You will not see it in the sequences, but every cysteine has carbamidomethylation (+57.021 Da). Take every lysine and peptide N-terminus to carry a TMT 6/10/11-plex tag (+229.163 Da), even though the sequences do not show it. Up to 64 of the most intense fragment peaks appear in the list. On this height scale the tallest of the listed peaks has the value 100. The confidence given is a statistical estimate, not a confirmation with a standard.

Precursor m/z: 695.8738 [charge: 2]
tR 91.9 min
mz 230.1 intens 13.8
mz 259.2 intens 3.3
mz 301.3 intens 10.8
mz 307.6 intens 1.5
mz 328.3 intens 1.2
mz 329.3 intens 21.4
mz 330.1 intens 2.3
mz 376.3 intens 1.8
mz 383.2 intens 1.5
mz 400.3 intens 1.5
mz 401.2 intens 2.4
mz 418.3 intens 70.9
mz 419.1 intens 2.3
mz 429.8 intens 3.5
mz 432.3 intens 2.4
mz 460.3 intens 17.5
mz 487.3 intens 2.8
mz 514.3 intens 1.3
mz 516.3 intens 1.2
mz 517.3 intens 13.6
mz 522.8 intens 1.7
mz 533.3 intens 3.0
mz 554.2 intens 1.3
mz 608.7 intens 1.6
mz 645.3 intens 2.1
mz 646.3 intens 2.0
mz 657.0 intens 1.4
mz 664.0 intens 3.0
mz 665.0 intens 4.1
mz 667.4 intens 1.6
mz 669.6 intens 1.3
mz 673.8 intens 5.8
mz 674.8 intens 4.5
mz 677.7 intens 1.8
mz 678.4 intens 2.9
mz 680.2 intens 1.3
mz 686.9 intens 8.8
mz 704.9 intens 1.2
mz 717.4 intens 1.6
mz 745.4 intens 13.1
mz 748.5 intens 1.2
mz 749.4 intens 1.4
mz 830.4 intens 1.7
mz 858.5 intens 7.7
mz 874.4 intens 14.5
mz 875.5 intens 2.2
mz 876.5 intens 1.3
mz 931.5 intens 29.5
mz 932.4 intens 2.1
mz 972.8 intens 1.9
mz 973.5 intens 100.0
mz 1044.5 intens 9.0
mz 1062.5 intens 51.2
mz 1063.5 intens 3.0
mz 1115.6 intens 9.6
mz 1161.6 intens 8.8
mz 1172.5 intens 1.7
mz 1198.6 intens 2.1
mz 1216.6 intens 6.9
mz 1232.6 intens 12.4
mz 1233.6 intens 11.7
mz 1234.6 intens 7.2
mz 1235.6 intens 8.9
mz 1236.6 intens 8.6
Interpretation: VMGPMLDAATR [high, 99%]
PTMs: only the fixed ones; Molecular formula: C56[13C]4H104N15[15N]O17S2; Theoretical neutral mass: 1389.7311 Da; Precursor error: +1.4 ppm; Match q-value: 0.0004; Source protein: DNA-directed RNA polymerase III subunit RPC2 (POLR3B, Q9NW08); Position in protein: 790-800; Protein's organism: Homo sapiens; Precursor neutral mass: 1389.733 Da
Peak labels: 973.5 b7, 418.3 y4, 1062.5 y10, 931.5 y9, 329.3 b1, 460.3 b2, 874.4 y8, 517.3 b3, 745.4 b5, 301.3 a1, 1115.6 b9, 1044.5 b8, 686.9 prec-18^2, 858.5 b6, 1216.6 b10, 259.2 y2-17, 533.3 y5, 1063.5 y10 13C, 401.2 y4-17, 432.3 a2, 419.1 y4 13C, 875.5 y8 13C, 1198.6 b10-18, 932.4 y9 13C

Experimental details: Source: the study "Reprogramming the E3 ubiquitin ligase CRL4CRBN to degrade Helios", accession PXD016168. Source organism: Homo sapiens. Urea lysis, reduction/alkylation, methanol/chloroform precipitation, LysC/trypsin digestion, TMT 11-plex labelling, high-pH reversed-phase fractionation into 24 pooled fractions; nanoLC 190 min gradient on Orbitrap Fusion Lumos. Recorded for this sample: run type: fraction series; strain: Jurkat; material: cells; health: T-cell acute lymphoblastic leukemia cell line; time: 4 hours; tmt channels: vehicle (DMSO) x3, ALV1 1 µM, ALV2 1 µM; fraction: 2. Enzyme: trypsin. The spectra come from Orbitrap Fusion Lumos, and fragmentation was by CID. Expect fragment mass errors of up to 0.5 m/z.